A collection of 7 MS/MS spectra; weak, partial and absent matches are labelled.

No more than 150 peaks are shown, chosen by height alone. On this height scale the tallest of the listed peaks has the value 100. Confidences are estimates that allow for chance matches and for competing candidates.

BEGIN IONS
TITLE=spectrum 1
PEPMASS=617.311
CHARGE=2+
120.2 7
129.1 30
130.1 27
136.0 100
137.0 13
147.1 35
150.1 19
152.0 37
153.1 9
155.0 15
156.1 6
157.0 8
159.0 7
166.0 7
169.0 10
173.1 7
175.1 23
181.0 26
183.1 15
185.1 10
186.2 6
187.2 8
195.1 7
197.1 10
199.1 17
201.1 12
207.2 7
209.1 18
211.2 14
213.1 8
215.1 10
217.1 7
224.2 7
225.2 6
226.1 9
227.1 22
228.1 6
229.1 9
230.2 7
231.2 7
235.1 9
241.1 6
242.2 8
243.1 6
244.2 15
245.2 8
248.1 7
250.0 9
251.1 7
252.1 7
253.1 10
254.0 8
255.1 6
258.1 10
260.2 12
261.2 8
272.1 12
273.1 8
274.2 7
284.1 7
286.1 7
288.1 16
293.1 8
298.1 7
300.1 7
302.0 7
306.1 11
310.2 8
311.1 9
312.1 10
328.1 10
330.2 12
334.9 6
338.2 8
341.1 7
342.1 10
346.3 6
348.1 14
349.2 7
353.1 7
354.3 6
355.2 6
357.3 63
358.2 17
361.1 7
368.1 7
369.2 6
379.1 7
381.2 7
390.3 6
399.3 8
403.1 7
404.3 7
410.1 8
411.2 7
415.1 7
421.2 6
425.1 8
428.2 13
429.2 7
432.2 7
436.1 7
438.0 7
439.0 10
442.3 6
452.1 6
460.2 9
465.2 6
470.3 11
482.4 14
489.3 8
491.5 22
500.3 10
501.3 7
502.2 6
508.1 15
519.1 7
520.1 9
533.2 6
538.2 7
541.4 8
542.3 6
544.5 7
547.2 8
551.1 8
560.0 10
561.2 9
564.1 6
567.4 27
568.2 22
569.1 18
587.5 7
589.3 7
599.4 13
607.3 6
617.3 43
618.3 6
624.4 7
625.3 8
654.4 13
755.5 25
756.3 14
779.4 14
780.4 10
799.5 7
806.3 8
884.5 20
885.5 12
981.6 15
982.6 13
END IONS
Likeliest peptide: AT[+79.9663]PETSPLPLK
ID confidence: 99%
Explained intensity: 22%; Species: Mus musculus; Order not shown by the fragments: A1-T2
Matched peaks: y1 = 147.1, y2 = 260.2, y3 = 357.3, y4 = 470.3, y5 = 567.4, y6 = 654.4, y7 = 755.5, y8 = 884.5, y9 = 981.6, y9(2+) = 491.5, b2 = 253.1, y1-18 = 129.1, y2-18 = 242.2, b2-98 = 155.0, b2-18 = 235.1, b3-98 = 252.1, b4-98 = 381.2, b8-98 = 779.4, y3 iso1 = 358.2, y7 iso1 = 756.3, y8 iso1 = 885.5

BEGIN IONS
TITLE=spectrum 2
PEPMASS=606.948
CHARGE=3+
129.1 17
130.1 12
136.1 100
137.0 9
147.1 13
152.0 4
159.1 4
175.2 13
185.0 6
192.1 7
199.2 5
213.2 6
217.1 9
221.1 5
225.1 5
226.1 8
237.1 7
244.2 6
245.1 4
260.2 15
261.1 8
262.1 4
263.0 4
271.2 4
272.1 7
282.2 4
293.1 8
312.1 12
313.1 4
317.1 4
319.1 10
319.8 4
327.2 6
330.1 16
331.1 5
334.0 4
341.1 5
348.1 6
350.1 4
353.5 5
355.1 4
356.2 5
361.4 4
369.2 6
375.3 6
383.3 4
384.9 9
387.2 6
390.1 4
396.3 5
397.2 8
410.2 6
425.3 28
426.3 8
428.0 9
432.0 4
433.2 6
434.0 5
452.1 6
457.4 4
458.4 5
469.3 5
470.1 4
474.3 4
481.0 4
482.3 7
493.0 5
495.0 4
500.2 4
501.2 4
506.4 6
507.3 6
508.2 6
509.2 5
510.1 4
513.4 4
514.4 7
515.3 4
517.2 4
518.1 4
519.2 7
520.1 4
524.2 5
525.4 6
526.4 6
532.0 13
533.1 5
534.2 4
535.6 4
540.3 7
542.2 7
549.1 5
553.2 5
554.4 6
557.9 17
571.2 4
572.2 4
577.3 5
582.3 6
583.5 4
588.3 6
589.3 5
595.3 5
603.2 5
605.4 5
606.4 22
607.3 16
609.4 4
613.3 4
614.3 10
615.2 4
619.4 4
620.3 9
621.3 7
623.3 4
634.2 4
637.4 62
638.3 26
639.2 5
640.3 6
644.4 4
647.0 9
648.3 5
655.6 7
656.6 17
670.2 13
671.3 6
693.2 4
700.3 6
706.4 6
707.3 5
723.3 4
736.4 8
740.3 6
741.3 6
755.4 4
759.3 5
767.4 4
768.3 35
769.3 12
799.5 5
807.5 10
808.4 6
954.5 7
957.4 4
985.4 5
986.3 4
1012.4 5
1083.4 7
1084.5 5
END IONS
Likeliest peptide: RNSDS[+79.9663]AGPFAVPDHLR
ID confidence: 55%
Competing matches: RNS[+79.9663]DSAGPFAVPDHLR [45%]
The doubt is over which residue is modified.
Species: Mus musculus
Matched peaks for the first candidate: y1 = 175.2, y3 = 425.3, y5 = 637.4, y6 = 736.4, y7 = 807.5, y8 = 954.5, b2(2+) = 136.1, b7 = 768.3, b7(2+) = 384.9, b9 = 1012.4, b10 = 1083.4, y5-17 = 620.3, b7-98 = 670.2, b8-98 = 767.4, a1 = 129.1, y5(2+) or y8(3+) = 319.1, y3 iso1 = 426.3, y5 iso1 = 638.3, b7-98 iso1 = 671.3, b7 iso1 = 769.3, y7 iso1 = 808.4

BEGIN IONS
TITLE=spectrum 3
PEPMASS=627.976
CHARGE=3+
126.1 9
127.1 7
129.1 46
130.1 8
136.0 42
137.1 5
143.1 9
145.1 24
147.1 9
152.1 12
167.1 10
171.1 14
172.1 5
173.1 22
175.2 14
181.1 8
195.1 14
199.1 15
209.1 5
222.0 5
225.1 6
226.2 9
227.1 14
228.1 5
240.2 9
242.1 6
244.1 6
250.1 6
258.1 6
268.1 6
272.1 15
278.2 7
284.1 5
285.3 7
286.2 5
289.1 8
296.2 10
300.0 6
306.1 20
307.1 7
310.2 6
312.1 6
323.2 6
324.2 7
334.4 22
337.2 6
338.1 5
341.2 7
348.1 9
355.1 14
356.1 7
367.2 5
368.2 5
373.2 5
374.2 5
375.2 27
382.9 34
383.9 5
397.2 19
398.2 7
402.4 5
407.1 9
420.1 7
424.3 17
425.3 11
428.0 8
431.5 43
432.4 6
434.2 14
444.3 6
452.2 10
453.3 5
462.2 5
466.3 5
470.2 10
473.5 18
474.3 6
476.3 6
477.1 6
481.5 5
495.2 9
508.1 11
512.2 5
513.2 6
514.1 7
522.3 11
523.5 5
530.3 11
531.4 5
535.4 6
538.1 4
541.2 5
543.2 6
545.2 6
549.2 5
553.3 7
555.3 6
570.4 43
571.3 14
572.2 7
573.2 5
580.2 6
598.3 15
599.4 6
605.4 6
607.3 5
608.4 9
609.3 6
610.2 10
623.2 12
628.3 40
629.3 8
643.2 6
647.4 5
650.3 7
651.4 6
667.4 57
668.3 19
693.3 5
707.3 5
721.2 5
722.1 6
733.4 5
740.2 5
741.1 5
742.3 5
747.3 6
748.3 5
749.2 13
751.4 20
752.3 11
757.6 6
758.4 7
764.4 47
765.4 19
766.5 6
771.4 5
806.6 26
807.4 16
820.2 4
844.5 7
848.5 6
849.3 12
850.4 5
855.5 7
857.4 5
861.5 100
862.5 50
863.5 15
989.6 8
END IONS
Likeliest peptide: ATPTES[+79.9663]PEKPPPPAVQR
ID confidence: 75%
Competing matches: ATPT[+79.9663]ESPEKPPPPAVQR [20%]
The doubt is over which residue is modified.
Species: Mus musculus
Matched peaks for the first candidate: y1 = 175.2, y3 = 402.4, y4 = 473.5, y5 = 570.4, y6 = 667.4, y8 = 861.5, y8(2+) = 431.5, y9 = 989.6, b2 = 173.1, a2 = 145.1, y6(2+) or b6(2+) = 334.4, y7(2+) or b7(2+) = 382.9, b11(2+) or y11(2+) = 608.4, y7 or b7 = 764.4, y4 iso1 = 474.3, y5 iso1 = 571.3, y6 iso1 = 668.3, y8 iso1 = 862.5

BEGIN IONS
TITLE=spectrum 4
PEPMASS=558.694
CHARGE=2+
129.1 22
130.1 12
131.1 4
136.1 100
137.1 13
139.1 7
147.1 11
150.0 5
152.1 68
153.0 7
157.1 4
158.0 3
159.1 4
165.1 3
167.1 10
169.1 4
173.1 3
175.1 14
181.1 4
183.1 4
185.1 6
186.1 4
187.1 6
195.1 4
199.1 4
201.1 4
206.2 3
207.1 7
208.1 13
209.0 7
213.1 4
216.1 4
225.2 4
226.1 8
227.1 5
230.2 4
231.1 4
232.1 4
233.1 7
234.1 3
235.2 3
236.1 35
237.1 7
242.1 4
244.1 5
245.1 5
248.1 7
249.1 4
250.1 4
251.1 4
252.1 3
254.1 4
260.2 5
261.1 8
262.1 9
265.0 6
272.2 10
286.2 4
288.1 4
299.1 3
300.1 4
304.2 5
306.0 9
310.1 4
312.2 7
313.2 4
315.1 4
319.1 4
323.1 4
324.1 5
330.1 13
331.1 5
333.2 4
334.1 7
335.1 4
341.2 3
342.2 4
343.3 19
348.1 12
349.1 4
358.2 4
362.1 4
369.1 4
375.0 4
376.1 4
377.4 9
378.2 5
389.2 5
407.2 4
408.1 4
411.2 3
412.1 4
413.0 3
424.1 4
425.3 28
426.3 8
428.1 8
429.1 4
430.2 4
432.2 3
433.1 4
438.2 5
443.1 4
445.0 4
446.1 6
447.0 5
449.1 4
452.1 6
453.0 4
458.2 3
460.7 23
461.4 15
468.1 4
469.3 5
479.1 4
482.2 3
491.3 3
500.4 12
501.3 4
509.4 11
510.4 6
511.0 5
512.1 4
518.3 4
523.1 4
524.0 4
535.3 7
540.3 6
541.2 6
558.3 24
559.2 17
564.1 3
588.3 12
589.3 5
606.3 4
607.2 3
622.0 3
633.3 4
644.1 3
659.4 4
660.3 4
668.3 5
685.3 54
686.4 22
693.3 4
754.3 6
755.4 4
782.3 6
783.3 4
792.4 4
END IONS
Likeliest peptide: S[+79.9663]PS[+79.9663]PYYSR
ID confidence: 98%
Explained intensity: 26%; Order not shown by the fragments: S1-P2
Matched peaks: y1 = 175.1, y2 = 262.1, y3 = 425.3, y4 = 588.3, y5 = 685.3, y5(2+) = 343.3, b2 = 265.0, b3 = 432.2, b2-98 = 167.1, b3-98 = 334.1, immonium Y = 136.1, y3 iso1 = 426.3, y4 iso1 = 589.3, y5 iso1 = 686.4

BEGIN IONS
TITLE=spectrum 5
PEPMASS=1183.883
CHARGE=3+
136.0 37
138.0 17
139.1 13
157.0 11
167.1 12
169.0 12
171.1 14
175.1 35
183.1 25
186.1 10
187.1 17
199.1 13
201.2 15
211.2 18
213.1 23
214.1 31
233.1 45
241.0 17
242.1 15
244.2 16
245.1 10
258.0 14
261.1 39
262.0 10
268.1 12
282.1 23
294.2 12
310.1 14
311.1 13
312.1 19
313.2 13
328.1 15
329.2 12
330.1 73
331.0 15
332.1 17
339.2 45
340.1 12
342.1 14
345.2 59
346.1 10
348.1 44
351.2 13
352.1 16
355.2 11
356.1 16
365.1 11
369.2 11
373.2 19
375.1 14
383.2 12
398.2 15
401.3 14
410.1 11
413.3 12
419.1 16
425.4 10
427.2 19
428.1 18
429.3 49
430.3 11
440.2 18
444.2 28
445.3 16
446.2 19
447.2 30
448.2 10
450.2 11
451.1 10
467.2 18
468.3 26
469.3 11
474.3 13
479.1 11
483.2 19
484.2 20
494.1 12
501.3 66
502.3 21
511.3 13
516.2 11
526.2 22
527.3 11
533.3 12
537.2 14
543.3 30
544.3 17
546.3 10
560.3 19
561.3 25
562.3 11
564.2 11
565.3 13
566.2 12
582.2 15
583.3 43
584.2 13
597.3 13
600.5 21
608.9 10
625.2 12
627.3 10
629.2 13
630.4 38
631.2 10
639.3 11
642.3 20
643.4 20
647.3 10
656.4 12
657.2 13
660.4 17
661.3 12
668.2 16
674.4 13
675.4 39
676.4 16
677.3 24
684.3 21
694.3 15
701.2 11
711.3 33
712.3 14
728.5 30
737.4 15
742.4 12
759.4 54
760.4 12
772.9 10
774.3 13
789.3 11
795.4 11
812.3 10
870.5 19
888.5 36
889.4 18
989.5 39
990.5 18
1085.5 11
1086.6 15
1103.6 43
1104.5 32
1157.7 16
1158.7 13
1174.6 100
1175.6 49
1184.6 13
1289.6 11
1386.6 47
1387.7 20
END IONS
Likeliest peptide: VNPYSVIDITPLQEDQPSS[+79.9663]PDANTEEEGVGLR
ID confidence: 75%
Competing matches: VNPYSVIDITPLQEDQPS[+79.9663]SPDANTEEEGVGLR [15%]; VNPYSVIDIT[+79.9663]PLQEDQPSSPDANTEEEGVGLR [5%]
The doubt is over which residue is modified.
Species: Mus musculus
Matched peaks for the first candidate: y1 = 175.1, y3 = 345.2, y5 = 501.3, y6 = 630.4, y7 = 759.4, y9 = 989.5, y10 = 1103.6, y11 = 1174.6, y12 = 1289.6, y13 = 1386.6, b2 = 214.1, b4 = 474.3, b5 = 561.3, b6 = 660.4, y7-17 = 742.4, y10-17 = 1086.6, y14-98(2+) = 728.5, b3-17 = 294.2, b5-18 = 543.3, b6-18 = 642.3, b6-17 = 643.4, a2 = 186.1, y8 or b8 = 888.5, y10-18 or b10-17 = 1085.5, immonium Y = 136.0, y5 iso1 = 502.3, b5 iso1 = 562.3, y6 iso1 = 631.2, y7 iso1 = 760.4, y9 iso1 = 990.5, y10 iso1 = 1104.5, y11 iso1 = 1175.6, y13 iso1 = 1387.7

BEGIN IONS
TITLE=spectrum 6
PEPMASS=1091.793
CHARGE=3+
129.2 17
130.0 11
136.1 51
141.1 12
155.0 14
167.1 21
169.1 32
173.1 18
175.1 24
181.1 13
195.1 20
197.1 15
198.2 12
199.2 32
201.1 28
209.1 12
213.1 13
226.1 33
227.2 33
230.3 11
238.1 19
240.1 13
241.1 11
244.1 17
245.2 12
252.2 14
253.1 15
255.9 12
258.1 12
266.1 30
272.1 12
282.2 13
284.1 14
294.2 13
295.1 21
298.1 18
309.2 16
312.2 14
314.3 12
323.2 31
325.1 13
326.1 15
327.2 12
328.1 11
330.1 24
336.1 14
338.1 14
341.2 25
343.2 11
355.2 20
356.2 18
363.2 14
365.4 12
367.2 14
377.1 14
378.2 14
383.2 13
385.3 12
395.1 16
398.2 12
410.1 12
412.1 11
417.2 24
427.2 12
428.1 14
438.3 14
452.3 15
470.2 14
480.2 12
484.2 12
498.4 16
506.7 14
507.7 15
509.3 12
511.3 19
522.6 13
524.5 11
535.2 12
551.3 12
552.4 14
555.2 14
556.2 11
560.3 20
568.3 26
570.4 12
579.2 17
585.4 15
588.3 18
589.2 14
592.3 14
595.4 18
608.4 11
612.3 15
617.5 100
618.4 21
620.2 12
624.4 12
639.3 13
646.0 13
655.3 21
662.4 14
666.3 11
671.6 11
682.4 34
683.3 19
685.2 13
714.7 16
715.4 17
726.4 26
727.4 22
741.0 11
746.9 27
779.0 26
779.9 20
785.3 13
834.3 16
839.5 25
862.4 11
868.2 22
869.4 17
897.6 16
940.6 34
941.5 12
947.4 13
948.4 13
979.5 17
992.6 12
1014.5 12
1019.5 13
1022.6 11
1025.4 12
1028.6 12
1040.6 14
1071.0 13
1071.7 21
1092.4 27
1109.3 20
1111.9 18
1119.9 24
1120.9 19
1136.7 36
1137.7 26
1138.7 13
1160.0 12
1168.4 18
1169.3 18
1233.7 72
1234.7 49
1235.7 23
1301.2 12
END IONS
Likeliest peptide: AEPAS[+79.9663]PDS[+79.9663]PKGSS[+79.9663]ETETEPPVTLASGPAPAR
ID confidence: 20%
Competing matches: AEPAS[+79.9663]PDS[+79.9663]PKGS[+79.9663]SETETEPPVTLASGPAPAR [20%]; AEPAS[+79.9663]PDS[+79.9663]PKGSSET[+79.9663]ETEPPVTLASGPAPAR [10%]; AEPAS[+79.9663]PDSPKGS[+79.9663]S[+79.9663]ETETEPPVTLASGPAPAR [5%]
The doubt is over which residue is modified.
Matched peaks for the first candidate: y1 = 175.1, y3 = 343.2, y5 = 511.3, y6 = 568.3, y7 = 655.3, y8 = 726.4, y9 = 839.5, y10 = 940.6, y12 = 1136.7, y13 = 1233.7, y13(2+) = 617.5, y14(2+) = 682.4, b2 = 201.1, b3 = 298.1, y11-17 = 1022.6, b6-98 = 535.2, a2 = 173.1, y10 iso1 = 941.5, y12 iso1 = 1137.7, y13 iso1 = 1234.7

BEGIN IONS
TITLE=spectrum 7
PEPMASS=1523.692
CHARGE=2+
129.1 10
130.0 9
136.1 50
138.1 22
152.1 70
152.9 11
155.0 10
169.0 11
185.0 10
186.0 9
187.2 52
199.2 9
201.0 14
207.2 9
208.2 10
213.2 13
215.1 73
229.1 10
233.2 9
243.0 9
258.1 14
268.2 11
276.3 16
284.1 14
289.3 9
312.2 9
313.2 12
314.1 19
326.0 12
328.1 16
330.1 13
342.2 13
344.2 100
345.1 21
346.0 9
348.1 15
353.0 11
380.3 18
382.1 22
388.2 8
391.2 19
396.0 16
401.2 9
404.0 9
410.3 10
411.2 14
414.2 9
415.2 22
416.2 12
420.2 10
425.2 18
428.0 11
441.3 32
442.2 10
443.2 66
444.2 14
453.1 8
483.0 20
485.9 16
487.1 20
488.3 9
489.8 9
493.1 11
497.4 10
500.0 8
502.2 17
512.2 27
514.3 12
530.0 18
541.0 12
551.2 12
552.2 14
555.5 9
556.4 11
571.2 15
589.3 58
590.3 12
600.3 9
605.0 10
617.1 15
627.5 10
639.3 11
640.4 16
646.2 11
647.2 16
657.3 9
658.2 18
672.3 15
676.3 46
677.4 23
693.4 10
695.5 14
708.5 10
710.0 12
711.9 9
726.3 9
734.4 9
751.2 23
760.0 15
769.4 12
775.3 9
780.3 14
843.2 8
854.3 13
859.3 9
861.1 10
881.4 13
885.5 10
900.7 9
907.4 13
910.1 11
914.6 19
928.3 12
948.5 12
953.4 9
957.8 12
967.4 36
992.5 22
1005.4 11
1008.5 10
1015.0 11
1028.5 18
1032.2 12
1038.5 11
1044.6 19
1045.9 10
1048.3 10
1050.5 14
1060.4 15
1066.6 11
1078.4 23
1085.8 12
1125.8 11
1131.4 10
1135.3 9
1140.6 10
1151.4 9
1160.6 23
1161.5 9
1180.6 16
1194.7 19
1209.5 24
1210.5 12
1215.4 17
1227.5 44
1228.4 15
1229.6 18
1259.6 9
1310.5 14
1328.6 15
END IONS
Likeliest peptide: not identified

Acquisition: The sample material stems from Mus musculus. Spectra from Orbitrap Fusion Lumos. MS2 resolution: low (0.5 m/z tolerance).